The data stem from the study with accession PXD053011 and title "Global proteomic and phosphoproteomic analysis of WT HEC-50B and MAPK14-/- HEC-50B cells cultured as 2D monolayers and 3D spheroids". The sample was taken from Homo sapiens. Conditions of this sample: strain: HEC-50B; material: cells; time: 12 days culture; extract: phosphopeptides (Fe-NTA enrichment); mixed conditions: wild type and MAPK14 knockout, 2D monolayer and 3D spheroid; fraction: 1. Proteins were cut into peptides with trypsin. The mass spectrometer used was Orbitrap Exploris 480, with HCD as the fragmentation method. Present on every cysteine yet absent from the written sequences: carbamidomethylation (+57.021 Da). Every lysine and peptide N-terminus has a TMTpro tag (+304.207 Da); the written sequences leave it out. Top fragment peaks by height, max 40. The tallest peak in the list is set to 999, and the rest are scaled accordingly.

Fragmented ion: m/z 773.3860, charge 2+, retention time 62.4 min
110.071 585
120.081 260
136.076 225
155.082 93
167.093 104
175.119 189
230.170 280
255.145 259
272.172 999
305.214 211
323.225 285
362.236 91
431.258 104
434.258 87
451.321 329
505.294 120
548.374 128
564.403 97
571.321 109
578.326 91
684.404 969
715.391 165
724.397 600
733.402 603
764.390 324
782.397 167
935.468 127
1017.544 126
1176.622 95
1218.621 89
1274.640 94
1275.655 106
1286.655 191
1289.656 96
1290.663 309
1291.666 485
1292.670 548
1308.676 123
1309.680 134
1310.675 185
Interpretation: GS(ph)FADLGLEPR
Reliability: very high, 99%
Runners-up: none close
PTMs: phosphorylation on S2 | Molecular formula: C59[13C]7H106N15[15N]2O23P | Monoisotopic mass: 1544.7561 Da | From protein: Probable ATP-dependent RNA helicase DDX28 (DDX28, Q9NUL7) | Protein positions: 126-136 | Species: Homo sapiens | Observed mass: 1544.757 Da | Stretches of unproven order: F3-D5, G7-E9
Peaks accounted for: y2 at 272.17 | y6 at 684.40 | parent-H3PO4++ at 724.40 | immonium F at 120.08 | y2-NH3 at 255.15 | whole tag at 305.21 | y1 at 175.12 | y9 at 1017.54 | y5 at 571.32 | b2-H3PO4 at 431.26 | b9-H3PO4 at 1176.62 | b1 at 362.24 | b3-H3PO4 at 578.33